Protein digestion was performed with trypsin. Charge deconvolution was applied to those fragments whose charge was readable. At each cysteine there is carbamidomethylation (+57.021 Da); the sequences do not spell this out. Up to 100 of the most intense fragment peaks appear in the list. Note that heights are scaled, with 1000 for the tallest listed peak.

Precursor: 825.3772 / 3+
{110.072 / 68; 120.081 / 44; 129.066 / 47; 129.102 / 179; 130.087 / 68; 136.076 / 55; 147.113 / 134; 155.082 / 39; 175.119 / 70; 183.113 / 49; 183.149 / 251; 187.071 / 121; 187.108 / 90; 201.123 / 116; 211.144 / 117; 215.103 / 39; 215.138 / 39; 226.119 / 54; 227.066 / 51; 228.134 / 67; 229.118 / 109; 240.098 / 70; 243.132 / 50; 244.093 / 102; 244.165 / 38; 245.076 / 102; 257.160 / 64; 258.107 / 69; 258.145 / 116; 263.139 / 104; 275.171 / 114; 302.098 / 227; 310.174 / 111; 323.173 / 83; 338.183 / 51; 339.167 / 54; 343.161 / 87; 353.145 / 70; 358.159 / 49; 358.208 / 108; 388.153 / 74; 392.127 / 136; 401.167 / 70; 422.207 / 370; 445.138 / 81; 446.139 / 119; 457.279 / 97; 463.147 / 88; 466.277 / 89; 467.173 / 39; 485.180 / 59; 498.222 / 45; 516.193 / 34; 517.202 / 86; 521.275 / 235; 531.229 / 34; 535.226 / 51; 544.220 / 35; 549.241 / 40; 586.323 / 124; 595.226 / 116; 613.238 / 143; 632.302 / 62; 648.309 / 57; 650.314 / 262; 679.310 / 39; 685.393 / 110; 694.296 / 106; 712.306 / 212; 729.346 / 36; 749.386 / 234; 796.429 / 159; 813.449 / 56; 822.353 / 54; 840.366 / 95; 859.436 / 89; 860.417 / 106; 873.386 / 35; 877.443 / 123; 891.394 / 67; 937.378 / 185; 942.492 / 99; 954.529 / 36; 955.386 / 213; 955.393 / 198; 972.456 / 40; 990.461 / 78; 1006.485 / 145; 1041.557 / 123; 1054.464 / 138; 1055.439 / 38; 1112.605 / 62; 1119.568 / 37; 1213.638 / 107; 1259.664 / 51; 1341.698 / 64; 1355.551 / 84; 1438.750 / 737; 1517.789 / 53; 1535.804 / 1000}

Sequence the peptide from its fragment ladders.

The neutral mass calculated from the precursor m/z 825.3772 and charge 3+ is 2473.110 Da.

y-ion series, C-terminus onward, starting at 19.018 (water plus a proton):
y1 147.113: +128.095 = K
y2 275.171: +128.058 = Q
y3 422.207: +147.036 = M(+15.99)
y4 521.275: +99.068 = V
y5 650.314: +129.039 = E
y6 749.386: +99.072 = V
y7 877.443: +128.057 = Q
y8 1006.485: +129.042 = E
y9 1119.568: +113.083 = L/I
Step from the final y ion to the whole peptide (MH+): 1354.55 = a gap that this step does not resolve

b fragments, read from the N-terminus, starting with one proton (1.007):
b? 485.180: +484.173 = a gap that this step does not resolve
b? 613.238: +128.058 = Q
b? 712.306: +99.068 = V
b? 840.366: +128.060 = Q
b? 955.393: +115.027 = D
b? 1054.464: +99.071 = V
b? 1355.551: +301.087 = a mass that would fit D + W

Sequence with mass gaps: [gap 484.173]QVQDV[gap 301.087]LEQVEVM[+15.9949]QK. I and L are not distinguished.

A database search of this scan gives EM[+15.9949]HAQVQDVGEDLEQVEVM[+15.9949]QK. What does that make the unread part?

The gap of 484.173 is EM[+15.9949]HA, calculated 484.174.
The gap of 301.087 is GED, calculated 301.091.
The peptide's calculated mass is 2473.110 Da.

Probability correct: 0.99
Fragment assignments:
147.11,y(1)
275.17,y(2)
422.21,y(3)
521.28,y(4)
650.31,y(5)
749.39,y(6)
877.44,y(7)
1006.49,y(8)
1119.57,y(9)
485.18,b(4)
613.24,b(5)
712.31,b(6)
840.37,b(7)
955.39,b(8)
1054.46,b(9)
1355.55,b(12)
129.10,y(1)-H2O
130.09,y(1)-NH3
257.16,y(2)-H2O
258.15,y(2)-NH3
358.21,y(3)-CH4SO
457.28,y(4)-CH4SO
586.32,y(5)-CH4SO
632.30,y(5)-H2O
813.45,y(7)-CH4SO
859.44,y(7)-H2O
860.42,y(7)-NH3
942.49,y(8)-CH4SO
467.17,b(4)-H2O
549.24,b(5)-CH4SO
595.23,b(5)-H2O
648.31,b(6)-CH4SO
694.30,b(6)-H2O
822.35,b(7)-H2O
891.39,b(8)-CH4SO
937.38,b(8)-H2O
990.46,b(9)-CH4SO
302.10,internal GED
343.16,internal VQD
358.16,internal EDL
401.17,internal DVGE
110.07,Imm-H